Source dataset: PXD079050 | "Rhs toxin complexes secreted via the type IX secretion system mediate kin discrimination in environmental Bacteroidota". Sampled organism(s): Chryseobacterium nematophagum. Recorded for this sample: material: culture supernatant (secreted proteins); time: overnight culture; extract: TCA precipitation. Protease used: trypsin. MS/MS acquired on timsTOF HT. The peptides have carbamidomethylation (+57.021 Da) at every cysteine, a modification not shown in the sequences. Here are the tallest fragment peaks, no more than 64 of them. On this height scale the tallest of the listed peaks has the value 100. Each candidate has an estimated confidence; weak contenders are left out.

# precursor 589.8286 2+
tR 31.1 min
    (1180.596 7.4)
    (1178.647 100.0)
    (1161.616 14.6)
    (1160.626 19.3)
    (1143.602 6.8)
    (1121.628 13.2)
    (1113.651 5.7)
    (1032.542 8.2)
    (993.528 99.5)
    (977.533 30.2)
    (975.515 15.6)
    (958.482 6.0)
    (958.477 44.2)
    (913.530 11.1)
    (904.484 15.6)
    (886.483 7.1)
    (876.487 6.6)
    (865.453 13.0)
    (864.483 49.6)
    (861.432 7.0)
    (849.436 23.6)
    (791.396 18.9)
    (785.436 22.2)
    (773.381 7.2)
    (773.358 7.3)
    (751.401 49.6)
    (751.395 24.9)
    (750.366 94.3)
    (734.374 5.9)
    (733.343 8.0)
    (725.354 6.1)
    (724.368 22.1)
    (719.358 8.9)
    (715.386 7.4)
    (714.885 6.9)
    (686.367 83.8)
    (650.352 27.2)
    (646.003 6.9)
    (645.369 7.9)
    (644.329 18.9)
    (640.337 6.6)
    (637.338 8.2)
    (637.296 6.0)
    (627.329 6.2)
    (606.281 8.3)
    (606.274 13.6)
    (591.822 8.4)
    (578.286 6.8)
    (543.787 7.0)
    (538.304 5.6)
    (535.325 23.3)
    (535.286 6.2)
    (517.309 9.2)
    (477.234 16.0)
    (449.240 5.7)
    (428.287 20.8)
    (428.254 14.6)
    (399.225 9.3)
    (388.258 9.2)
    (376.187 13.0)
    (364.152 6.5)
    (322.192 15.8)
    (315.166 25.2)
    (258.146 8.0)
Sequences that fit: {"GKELTDFIQK": "confident, 99%"}
PTMs: none
Molecular formula: C53H87N13O17
Monoisotopic mass: 1177.6343 Da
Mass error: +7.1 ppm
Intensity explained: 47%
Cleavages seen: 9 of 9
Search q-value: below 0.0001
Protein match: Chaperone protein HtpG (htpG, A0A3M7TIL3)
Location: 614-623
Organism: Chryseobacterium nematophagum
Peak annotations: {"388.258": "y3", "535.325": "y4", "650.352": "y5", "751.401": "y6", "864.483": "y7", "993.528": "y8", "1121.628": "y9", "315.166": "b3", "428.254": "b4", "644.329": "b6", "791.396": "b7", "904.484": "b8", "1032.542": "b9", "258.146": "y2-NH3", "734.374": "y6-NH3", "975.515": "y8-H2O", "773.381": "b7-H2O", "886.483": "b8-H2O", "876.487": "a8", "1178.647": "precursor", "364.152": "internal-TDF", "376.187": "internal-DFI", "477.234": "internal-LTDF"}